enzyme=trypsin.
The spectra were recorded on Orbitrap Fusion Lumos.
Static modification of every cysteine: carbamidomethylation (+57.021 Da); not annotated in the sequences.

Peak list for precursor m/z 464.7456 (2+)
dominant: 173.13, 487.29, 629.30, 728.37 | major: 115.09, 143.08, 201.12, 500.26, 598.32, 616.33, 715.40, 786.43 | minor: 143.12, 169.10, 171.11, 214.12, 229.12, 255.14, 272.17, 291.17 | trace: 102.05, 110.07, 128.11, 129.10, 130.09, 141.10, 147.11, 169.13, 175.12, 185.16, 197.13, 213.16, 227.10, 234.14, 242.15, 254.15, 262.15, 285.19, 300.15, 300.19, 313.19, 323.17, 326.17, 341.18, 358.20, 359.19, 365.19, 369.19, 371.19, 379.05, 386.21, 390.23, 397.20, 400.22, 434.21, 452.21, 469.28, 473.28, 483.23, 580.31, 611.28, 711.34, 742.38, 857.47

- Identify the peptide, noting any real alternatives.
  SLVENNPR
Assignment confidence: confident, 99%
Alternatives: none close

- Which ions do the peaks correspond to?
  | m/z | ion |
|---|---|
| 102.05 | E immonium |
| 173.13 | a2 |
| 175.12 | y1 |
| 201.12 | b2 |
| 229.12 | int. VE |
| 255.14 | y2-17 |
| 272.17 | y2 |
| 300.19 | b3 |
| 369.19 | y3-17 |
| 386.21 | y3 |
| 483.23 | y4-17 |
| 500.26 | y4 |
| 611.28 | y5-18 |
| 629.30 | y5 |
| 711.34 | y6-17 |
| 728.37 | y6 |

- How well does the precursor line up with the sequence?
  Referenced to the computed m/z of 464.7460, the error is -0.8 ppm.